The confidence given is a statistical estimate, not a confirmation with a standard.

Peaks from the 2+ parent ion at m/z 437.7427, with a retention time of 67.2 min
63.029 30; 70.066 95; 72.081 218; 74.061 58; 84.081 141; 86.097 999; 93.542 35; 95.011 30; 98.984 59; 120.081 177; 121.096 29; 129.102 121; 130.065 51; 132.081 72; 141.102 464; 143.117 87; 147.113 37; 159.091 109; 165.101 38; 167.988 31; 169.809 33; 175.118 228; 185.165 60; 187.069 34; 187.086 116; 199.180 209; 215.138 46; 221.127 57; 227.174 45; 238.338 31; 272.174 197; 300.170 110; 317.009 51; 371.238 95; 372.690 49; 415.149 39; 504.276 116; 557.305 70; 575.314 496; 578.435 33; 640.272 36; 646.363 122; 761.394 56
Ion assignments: T immonium = 74.061 | L/I immonium = 86.097 | W immonium = 159.091 | y1 = 175.118 | internal TI = 215.138 | a2 = 272.174 | b2 = 300.170 | y6-NH3++ = 372.690 | y4 = 504.276 | y5-H2O = 557.305 | y5 = 575.314 | y6 = 761.394
Ranking: {"LWATIDR": 0.98}
Elemental formula: C40H63N11O11
Monoisotopic mass: 873.4709 Da
Error: -0.0 ppm
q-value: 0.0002
Organism: Bacillus atrophaeus

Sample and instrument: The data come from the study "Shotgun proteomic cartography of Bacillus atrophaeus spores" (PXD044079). The sample was obtained from Bacillus atrophaeus ATCC 9372. Recorded for this sample: strain: ATCC 9372; material: spores; extract: SDS-PAGE single band, trypsin digest. Cleavage enzyme: trypsin. The measurements were made on Q Exactive HF.